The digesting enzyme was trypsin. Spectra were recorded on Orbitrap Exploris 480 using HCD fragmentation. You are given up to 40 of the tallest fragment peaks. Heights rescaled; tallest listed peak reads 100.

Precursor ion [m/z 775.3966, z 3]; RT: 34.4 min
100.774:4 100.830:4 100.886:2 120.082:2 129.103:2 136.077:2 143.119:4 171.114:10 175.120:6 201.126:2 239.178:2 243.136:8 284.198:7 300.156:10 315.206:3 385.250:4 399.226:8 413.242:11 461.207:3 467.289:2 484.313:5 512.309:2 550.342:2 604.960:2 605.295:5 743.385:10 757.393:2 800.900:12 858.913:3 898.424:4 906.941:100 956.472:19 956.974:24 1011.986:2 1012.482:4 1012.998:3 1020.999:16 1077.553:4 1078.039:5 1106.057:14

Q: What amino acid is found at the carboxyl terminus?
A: The residue is arginine (R).

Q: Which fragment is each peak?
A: 175.120 (y1 +R) | 550.342 (y4 +VYL) | 743.385 (y11 2+) | 800.900 (y12 2+ +D) | 906.941 (y14 2+ +PD) | 956.472 (y15 2+ +V) | 1020.999 (y16 2+ +E) | 1106.057 (y18 2+ +GL) | 171.114 (b2 +IG) | 284.198 (b3 +L) | 413.242 (b4 +E) | 512.309 (b5 +V) | 898.424 (y14-NH3 2+) | 1011.986 (y16-H2O 2+) | 1012.482 (y16-NH3 2+) | 143.119 (a2) | 385.250 (a4) | 484.313 (a5) | 243.136 (LE internal) | 300.156 (GLE internal) | 399.226 (GLEV internal) | 136.077 (immonium Y) | 956.974 (y15 2+ iso1)

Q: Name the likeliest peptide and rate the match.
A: IGLEVPDDMQVYREEVYLR (0.99)

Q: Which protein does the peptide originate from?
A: Translational regulator CsrA (csrA, A0A4P6HLS1, Solidesulfovibrio carbinolicus), residues 32 to 50.

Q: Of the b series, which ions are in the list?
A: b2, b3, b4 and b5.

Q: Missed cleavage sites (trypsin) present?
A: 1, located after R13.

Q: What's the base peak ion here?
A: What appears at m/z 906.941 is y14 2+, namely the last 14 residues (PDDMQVYREEVYLR), charge 2+.